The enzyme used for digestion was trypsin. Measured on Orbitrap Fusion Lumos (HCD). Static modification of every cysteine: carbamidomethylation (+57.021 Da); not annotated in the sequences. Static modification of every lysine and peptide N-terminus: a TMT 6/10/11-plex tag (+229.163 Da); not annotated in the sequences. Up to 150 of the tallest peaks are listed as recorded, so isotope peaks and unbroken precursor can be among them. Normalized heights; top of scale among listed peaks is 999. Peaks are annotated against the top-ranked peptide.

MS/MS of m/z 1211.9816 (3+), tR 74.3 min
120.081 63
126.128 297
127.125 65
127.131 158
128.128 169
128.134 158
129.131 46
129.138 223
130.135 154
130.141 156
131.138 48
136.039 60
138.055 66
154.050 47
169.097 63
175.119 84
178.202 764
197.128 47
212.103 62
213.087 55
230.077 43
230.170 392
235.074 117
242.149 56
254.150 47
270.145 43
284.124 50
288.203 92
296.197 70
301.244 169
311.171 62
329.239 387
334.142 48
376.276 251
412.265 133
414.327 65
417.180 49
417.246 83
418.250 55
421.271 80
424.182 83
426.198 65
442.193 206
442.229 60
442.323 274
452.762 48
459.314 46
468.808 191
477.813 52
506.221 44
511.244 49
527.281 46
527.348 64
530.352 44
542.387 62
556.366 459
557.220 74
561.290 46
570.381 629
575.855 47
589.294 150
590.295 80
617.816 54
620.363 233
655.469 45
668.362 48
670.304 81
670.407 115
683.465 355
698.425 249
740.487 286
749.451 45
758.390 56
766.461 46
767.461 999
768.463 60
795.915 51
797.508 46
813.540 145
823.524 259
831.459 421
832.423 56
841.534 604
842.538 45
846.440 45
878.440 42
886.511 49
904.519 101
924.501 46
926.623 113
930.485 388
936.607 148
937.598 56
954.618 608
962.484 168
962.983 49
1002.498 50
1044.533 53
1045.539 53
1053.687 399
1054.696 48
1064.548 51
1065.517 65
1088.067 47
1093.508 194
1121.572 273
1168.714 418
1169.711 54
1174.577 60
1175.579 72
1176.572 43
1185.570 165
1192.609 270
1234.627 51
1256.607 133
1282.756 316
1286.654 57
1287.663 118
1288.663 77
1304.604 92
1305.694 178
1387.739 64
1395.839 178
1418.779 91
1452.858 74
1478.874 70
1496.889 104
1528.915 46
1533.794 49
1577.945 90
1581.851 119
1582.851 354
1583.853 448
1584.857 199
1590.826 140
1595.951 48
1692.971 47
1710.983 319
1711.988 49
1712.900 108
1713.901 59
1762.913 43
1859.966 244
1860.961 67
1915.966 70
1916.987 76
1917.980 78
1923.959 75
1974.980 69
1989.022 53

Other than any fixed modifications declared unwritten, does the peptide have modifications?
Yes, modified as follows: oxidation on M29.

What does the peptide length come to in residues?
A total of 30 residues.

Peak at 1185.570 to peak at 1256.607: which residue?
Taking the difference yields 71.037, in agreement with alanine (A), residue mass 71.037.

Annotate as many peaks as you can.
376.276 → y1 +K
620.363 → y3 +PM[Oxidation]
831.459 → y5 +PN
1185.570 → y8 +GCH
1256.607 → y9 +A
878.440 → y14^2
1923.959 → y16 +PA
962.484 → y16^2
329.239 → b1 +V
442.323 → b2 +I
570.381 → b3 +Q
683.465 → b4 +L
740.487 → b5 +G
841.534 → b6 +T
954.618 → b7 +L
1053.687 → b8 +V
1168.714 → b9 +D
1282.756 → b10 +N
1395.839 → b11 +L
1496.889 → b12 +T
1595.951 → b13 +V
1710.983 → b14 +D
459.314 → y2-CH4SO
556.366 → y3-CH4SO
670.407 → y4-CH4SO
767.461 → y5-CH4SO
904.519 → y6-CH4SO
1064.548 → y7-CH4SO
1121.572 → y8-CH4SO
1192.609 → y9-CH4SO
1305.694 → y10-CH4SO
1418.779 → y11-CH4SO
1533.794 → y12-CH4SO
1590.826 → y13-CH4SO
846.440 → y14-CH4SO^2
1762.913 → y15-CH4SO
1859.966 → y16-CH4SO
930.485 → y16-CH4SO^2
1974.980 → y17-CH4SO
823.524 → b6-H2O
936.607 → b7-H2O
937.598 → b7-NH3
1478.874 → b12-H2O
1577.945 → b13-H2O
1692.971 → b14-H2O
301.244 → a1
414.327 → a2
542.387 → a3
655.469 → a4
813.540 → a6
926.623 → a7
169.097 → internal-PA
212.103 → internal-PN
213.087 → internal-DP
230.077 → internal-DN
242.149 → internal-IQ
270.145 → internal-PAT
284.124 → internal-DPA
442.193 → internal-PATGD
442.229 → internal-LVDN
230.170 → tag ion
126.128 → tag reporter
127.125 → tag reporter
127.131 → tag reporter
128.128 → tag reporter
128.134 → tag reporter
129.131 → tag reporter
129.138 → tag reporter
130.135 → tag reporter
130.141 → tag reporter
131.138 → tag reporter
768.463 → y5-CH4SO+i
842.538 → b6+i
962.983 → y16^2+i
1054.696 → b8+i
1169.711 → b9+i
1711.988 → b14+i
1860.961 → y16-CH4SO+i

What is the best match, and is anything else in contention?
VIQLGTLVDNLTVDPATGDILAGCHPNPM[Oxidation]K, probability 99%

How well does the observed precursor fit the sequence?
The computed m/z is 1211.9843; the error is therefore -2.3 ppm.

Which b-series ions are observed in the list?
b1, b2, b3, b4, b5, b6, b7, b8, b9, b10, b11, b12, b13 and b14.

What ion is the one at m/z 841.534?
It is b6 at m/z 841.534: the first 6 residues (VIQLGT), charge 1+.